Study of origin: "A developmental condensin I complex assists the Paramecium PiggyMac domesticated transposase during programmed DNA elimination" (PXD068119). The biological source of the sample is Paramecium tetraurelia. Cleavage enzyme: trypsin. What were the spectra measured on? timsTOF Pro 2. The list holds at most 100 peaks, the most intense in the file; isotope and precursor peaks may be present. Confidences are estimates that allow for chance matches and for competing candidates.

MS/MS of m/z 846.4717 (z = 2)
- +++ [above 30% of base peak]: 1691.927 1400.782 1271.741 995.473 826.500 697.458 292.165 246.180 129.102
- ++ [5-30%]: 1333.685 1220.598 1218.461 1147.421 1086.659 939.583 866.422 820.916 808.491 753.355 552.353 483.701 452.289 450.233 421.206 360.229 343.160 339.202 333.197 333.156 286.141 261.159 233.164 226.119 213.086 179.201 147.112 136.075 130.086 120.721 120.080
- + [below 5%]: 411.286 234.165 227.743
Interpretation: YKEGQFIEPGALIVK
P(correct): 0.99
Modified residues: none
Formula: C80H126N18O22
Explained intensity: 86%
Bond coverage: 10 of 14
Protein's organism: Paramecium tetraurelia
Observed mass: 1690.929 Da
Order taken from the database: Y1-K2, G4-Q5, P9-A11
Interpreted peaks: 120.080 -> imm F | 129.102 -> y1-H2O | 130.086 -> y1-NH3 | 136.075 -> imm Y | 147.112 -> y1 | 226.119 -> int(PGA) | 233.164 -> int(FI-CO) | 234.165 -> int(FI-CO) isotope | 246.180 -> y2 | 261.159 -> int(FI) | 292.165 -> b2 | 333.156 -> int(GQF) | 339.202 -> int(PGAL) | 421.206 -> b3 | 452.289 -> int(PGALI) | 697.458 -> y7 | 753.355 -> b6 | 808.491 -> y8-H2O | 826.500 -> y8 | 939.583 -> y9 | 995.473 -> b8 | 1086.659 -> y10 | 1220.598 -> b11 | 1271.741 -> y12 | 1333.685 -> b12 | 1400.782 -> y13 | 1691.927 -> precursor